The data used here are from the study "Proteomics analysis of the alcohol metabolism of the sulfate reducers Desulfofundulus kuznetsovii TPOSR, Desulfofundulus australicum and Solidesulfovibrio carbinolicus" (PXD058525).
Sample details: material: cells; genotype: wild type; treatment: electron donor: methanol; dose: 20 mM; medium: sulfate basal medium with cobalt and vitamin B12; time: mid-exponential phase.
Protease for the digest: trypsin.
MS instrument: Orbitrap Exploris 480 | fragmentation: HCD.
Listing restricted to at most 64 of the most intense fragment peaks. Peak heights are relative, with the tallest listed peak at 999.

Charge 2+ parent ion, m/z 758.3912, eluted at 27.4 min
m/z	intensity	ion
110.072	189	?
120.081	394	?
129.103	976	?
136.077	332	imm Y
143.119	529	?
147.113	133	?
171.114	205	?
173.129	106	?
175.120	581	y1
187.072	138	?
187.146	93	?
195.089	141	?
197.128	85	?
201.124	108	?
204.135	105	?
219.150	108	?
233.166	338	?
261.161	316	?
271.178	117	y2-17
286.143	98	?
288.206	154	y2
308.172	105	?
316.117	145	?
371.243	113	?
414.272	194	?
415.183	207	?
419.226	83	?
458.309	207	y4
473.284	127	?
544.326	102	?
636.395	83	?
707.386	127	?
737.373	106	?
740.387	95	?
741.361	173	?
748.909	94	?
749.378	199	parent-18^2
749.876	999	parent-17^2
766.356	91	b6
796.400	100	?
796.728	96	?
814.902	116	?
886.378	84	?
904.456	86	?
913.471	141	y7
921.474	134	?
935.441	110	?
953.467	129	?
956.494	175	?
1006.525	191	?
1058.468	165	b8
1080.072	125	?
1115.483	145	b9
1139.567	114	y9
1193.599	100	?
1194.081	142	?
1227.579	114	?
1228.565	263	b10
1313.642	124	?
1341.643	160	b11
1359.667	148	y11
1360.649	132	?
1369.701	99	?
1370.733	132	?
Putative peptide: RGYPEYYEGILR
Confidence: 99%
Mods: none
Elemental formula: C70H102N18O20
Calculated mass: 1514.7518 Da
Mass error: +10.6 ppm
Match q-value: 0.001
Protein: Chemotaxis protein (C3Y92_11830, A0A4P6HL56)
Precursor neutral mass: 1514.768 Da
Residues whose order the peaks leave open: G2-Y3, P4-E5, Y7-E8